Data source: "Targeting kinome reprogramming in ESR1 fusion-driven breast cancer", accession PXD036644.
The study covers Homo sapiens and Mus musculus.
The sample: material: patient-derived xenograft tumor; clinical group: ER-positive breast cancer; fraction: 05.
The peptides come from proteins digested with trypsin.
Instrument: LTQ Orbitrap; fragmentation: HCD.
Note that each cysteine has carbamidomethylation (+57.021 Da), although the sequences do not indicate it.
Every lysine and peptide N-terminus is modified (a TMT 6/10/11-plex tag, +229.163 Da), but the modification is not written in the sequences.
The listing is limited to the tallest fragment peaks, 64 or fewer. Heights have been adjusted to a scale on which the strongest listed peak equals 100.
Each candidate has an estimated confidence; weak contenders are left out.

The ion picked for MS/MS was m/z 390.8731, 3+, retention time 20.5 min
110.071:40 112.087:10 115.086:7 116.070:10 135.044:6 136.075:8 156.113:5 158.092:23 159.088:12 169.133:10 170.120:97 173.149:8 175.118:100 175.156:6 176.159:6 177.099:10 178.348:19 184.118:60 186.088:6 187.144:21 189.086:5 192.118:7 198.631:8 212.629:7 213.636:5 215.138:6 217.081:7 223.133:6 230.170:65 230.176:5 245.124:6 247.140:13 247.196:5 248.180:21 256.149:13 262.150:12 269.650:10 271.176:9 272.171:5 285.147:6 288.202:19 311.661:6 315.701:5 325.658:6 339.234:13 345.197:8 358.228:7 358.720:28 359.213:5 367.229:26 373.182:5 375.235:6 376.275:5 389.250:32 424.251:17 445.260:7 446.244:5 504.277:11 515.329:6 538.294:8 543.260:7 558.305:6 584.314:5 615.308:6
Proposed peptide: HGNEDTIR
Reliability: 99%
Other candidates: nothing close
Precursor mass error: -1.5 ppm
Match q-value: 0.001
Protein match: Pre-mRNA-splicing factor SYF1 (Xab2, Q9DCD2)
Location: 714-721
Ions assigned:
mz,ion
110.071,immonium H
112.087,immonium R-NH3
158.092,y1-NH3
175.118,y1
184.118,b1(2+)
187.144,internal TI-CO
189.086,internal DT-CO
212.629,b2(2+)
215.138,internal TI
217.081,internal DT
230.170,whole tag
269.650,b3(2+)
271.176,y2-NH3
288.202,y2
325.658,b4-NH3(2+)
339.234,a1
367.229,b1
389.250,y3
424.251,b2
504.277,y4
538.294,b3
615.308,y5-H2O